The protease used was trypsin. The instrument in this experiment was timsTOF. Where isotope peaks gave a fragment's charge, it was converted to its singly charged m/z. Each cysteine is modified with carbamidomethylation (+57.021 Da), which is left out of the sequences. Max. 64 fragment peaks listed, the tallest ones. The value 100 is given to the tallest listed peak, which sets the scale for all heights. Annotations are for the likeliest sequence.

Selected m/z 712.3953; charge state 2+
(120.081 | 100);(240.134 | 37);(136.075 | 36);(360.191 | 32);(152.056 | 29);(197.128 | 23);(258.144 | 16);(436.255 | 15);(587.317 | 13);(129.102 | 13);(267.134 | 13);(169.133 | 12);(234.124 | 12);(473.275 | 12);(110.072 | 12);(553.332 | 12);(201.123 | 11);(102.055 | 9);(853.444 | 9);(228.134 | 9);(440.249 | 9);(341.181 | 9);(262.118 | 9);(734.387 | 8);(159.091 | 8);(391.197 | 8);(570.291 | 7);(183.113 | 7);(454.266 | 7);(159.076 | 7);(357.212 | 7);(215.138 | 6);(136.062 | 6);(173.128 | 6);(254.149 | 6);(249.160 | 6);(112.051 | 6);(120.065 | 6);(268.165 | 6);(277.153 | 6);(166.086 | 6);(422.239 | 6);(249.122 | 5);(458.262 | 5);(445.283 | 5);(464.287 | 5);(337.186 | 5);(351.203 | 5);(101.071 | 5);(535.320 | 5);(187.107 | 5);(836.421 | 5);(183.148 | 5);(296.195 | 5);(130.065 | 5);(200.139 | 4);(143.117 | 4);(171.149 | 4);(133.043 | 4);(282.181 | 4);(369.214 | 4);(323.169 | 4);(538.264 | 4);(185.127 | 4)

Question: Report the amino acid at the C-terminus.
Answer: That is threonine (T).

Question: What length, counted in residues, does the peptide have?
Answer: Residue count: 13.

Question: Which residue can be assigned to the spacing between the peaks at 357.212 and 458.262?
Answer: The match is threonine (T): gap 101.050, residue mass 101.048.

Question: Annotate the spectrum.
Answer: y_1 at 120.065 | y_2 at 267.134 | y_7 at 853.444 | b_2 at 159.076 | b_3 at 258.144 | b_4 at 357.212 | b_5 at 458.262 | y_1-H2O at 102.055 | y_2-H2O at 249.122 | y_7-NH3 at 836.421 | b_3-H2O at 240.134 | b_5-H2O at 440.249 | b_6-H2O at 553.332 | int PV-CO at 169.133 | int VT-CO at 173.128 | int VT-H2O at 183.113 | int SV at 187.107 | int PV at 197.128 | int LN-CO at 200.139 | int VT at 201.123 | int TL at 215.138 | int LN at 228.134 | int NF-CO at 234.124 | int YL-CO at 249.160 | int NF at 262.118 | int YL at 277.153 | int PVY at 360.191 | int YLN at 391.197 | int LPVY at 473.275 | int YLNF at 538.264 | int PVYLN at 587.317 | int PVYLNF at 734.387 | Imm-F at 120.081 | Imm-Y at 136.075

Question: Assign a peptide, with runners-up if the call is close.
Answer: ASVVTLPVYLNFT
Conf.: 0.99
Also possible: -

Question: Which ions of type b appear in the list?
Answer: b2, b3, b4 and b5.

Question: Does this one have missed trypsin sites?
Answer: No, none.